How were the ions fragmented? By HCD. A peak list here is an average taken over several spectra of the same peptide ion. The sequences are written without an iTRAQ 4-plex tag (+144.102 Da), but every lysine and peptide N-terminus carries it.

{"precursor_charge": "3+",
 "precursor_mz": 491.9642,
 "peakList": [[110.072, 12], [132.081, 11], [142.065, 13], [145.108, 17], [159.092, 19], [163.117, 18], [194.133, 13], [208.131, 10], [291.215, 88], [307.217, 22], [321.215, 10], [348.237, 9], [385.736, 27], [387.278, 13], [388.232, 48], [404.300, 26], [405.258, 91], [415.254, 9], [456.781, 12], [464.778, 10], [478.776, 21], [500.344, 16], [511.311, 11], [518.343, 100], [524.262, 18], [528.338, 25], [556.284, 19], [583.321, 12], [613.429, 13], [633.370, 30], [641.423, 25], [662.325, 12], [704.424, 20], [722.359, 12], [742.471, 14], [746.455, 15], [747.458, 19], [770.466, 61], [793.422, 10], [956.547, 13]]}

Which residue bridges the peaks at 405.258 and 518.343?
Here the gap is 113.085, a match for leucine or isoleucine (L/I) with its residue mass of 113.084.

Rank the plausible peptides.
RNLIEWLNK
Confidence in the match: 0.99
Competing matches: none

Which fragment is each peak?
518.343  y3+
405.258  y2+
291.215  y1+
770.466  b5+
388.232  y2-NH3+
385.736  b5++
528.338  b3+
641.423  b4+
478.776  b6++
704.424  y4+
159.092  immonium W
145.108  cleaved tag
500.344  a3+
742.471  a5+
956.547  b6+
613.429  a4+
511.311  b3-NH3+
208.131  b2++
464.778  y6-H2O++
321.215  b4++
415.254  b2+

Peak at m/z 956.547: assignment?
For m/z 956.547, the assignment is b6+: the first 6 residues (RNLIEW), charge 1+.

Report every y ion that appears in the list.
y1, y2, y3 and y4.

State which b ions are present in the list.
b2, b3, b4, b5 and b6.